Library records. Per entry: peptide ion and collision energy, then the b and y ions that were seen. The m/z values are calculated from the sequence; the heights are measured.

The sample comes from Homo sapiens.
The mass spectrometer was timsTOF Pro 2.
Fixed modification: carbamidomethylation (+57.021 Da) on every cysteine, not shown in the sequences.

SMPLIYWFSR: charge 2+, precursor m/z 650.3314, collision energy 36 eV
262.151  25 <y2>
409.219  15 <y3>
429.217  11 <b4>
595.299  42 <y4>
758.362  100 <y5>
871.446  82 <y6>
984.530  64 <y7>
1081.583  27 <y8>

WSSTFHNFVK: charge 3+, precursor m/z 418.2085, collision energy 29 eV
274.119  100 <b2>
361.151  70 <b3>
446.737  67 <y7(2+)>
490.253  53 <y8(2+)>
507.293  74 <y4>
644.352  88 <y5>
791.420  28 <y6>
892.468  61 <y7>
979.500  41 <y8>

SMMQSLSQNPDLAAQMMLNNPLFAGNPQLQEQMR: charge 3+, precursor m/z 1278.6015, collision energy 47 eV
350.120  27 <b3>
434.218  16 <y3>
478.179  44 <b4>
515.261  46 <y8(2+)>
563.261  28 <y4>
565.211  15 <b5>
572.282  25 <y9(2+)>
636.312  22 <y11(2+)>
678.295  11 <b6>
691.319  21 <y5>
709.846  36 <y12(2+)>
765.327  11 <b7>
804.403  21 <y6>
814.914  100 <y14(2+)>
893.386  40 <b8>
928.957  35 <y16(2+)>
932.462  4 <y7>
985.499  38 <y17(2+)>
1007.428  38 <b9>
1029.515  22 <y8>
1051.020  44 <y18(2+)>
1104.481  37 <b10>
1200.579  27 <y10>
1216.088  26 <y21(2+)>
1219.508  16 <b11>
1251.606  25 <y22(2+)>
1271.616  51 <y11>
1308.148  36 <y23(2+)>
1332.592  21 <b12>
1365.662  17 <y24(2+)>
1403.629  25 <b13>
1414.188  8 <y25(2+)>
1418.685  34 <y12>
1474.667  15 <b14>
1531.769  11 <y13>
1578.755  31 <y28(2+)>
1628.821  8 <y14>

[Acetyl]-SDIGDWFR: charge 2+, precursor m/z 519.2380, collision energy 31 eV
508.267  47 <y3>
623.294  35 <y4>
680.315  100 <y5>
793.399  33 <y6>
908.426  25 <y7>

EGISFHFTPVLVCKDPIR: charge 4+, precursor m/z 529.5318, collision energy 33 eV
385.256  100 <y3>
394.708  37 <y6(2+)>
444.242  37 <y7(2+)>
500.283  11 <y4>
500.784  19 <y8(2+)>
598.845  33 <y10(2+)>
628.378  24 <y5>
649.368  21 <y11(2+)>
788.408  71 <y6>
791.432  11 <y13(2+)>
887.477  29 <y7>
1000.561  13 <y8>
1099.629  8 <y9>
1115.552  11 <b10>
1196.682  11 <y10>
1444.798  20 <y12>

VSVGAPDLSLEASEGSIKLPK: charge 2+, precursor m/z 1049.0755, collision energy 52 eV
244.166  81 <y2>
343.198  92 <b4>
357.250  59 <y3>
414.235  68 <b5>
626.314  63 <b7>
685.461  54 <y6>
739.398  31 <b8>
742.482  71 <y7>
826.430  57 <b9>
958.557  70 <y9>
1029.594  100 <y10>
1068.557  57 <b11>
1139.594  74 <b12>
1158.636  32 <y11>
1271.721  85 <y12>
1358.753  11 <y13>
1683.916  33 <y16>

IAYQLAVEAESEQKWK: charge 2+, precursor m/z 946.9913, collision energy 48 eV
333.192  85 <y2>
348.192  67 <b3>
461.287  39 <y3>
476.250  49 <b4>
589.334  92 <b5>
589.346  81 <y4>
660.372  84 <b6>
718.388  56 <y5>
759.440  58 <b7>
805.420  11 <y6>
888.483  100 <b8>
934.463  74 <y7>
1005.500  51 <y8>
1134.543  51 <y9>
1233.611  47 <y10>
1304.637  52 <b12>
1304.648  77 <y11>
1417.732  9 <y12>
1545.791  9 <y13>

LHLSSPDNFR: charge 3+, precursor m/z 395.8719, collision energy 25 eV
251.150  49 <b2>
322.187  50 <y2>
324.659  100 <y5(2+)>
364.234  66 <b3>
436.230  60 <y3>
451.266  60 <b4>
538.298  35 <b5>
551.257  46 <y4>
648.310  18 <y5>
750.378  13 <b7>
822.374  38 <y7>
864.421  36 <b8>

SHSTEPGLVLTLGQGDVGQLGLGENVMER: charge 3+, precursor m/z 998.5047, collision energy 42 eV
175.119  2 <y1>
304.162  28 <y2>
312.130  2 <b3>
405.193  31 <b8(2+)>
435.202  33 <y3>
454.727  30 <b9(2+)>
511.269  26 <b10(2+)>
534.270  26 <y4>
542.221  43 <b5>
559.287  32 <y10(2+)>
561.793  53 <b11(2+)>
618.335  32 <b12(2+)>
623.316  37 <y11(2+)>
639.273  34 <b6>
646.846  5 <b13(2+)>
648.313  33 <y5>
651.827  11 <y12(2+)>
696.295  27 <b7>
701.361  26 <y13(2+)>
710.875  31 <b14(2+)>
739.386  22 <b15(2+)>
777.356  28 <y6>
787.386  14 <y15(2+)>
796.899  33 <b16(2+)>
809.379  55 <b8>
834.377  70 <y7>
846.434  100 <b17(2+)>
851.415  17 <y16(2+)>
874.944  16 <b18(2+)>
879.926  20 <y17(2+)>
908.447  34 <b9>
936.468  23 <y18(2+)>
938.974  25 <b19(2+)>
947.461  47 <y8>
986.991  25 <y19(2+)>
995.516  51 <b20(2+)>
1004.483  55 <y9>
1021.531  14 <b10>
1024.026  31 <b21(2+)>
1043.533  13 <y20(2+)>
1080.568  19 <b22(2+)>
1093.068  23 <y21(2+)>
1109.079  21 <b23(2+)>
1117.567  30 <y10>
1122.579  13 <b11>
1173.600  23 <b24(2+)>
1226.647  24 <y24(2+)>
1230.622  21 <b25(2+)>
1235.663  26 <b12>
1245.626  17 <y11>
1280.156  16 <b26(2+)>
1292.684  18 <b13>
1302.647  18 <y12>
1345.676  8 <b27(2+)>
1385.208  15 <y27(2+)>
1401.715  10 <y13>
1410.198  18 <b28(2+)>
1420.743  19 <b14>
1477.765  13 <b15>
1516.742  15 <y14>
1573.764  5 <y15>
1592.792  8 <b16>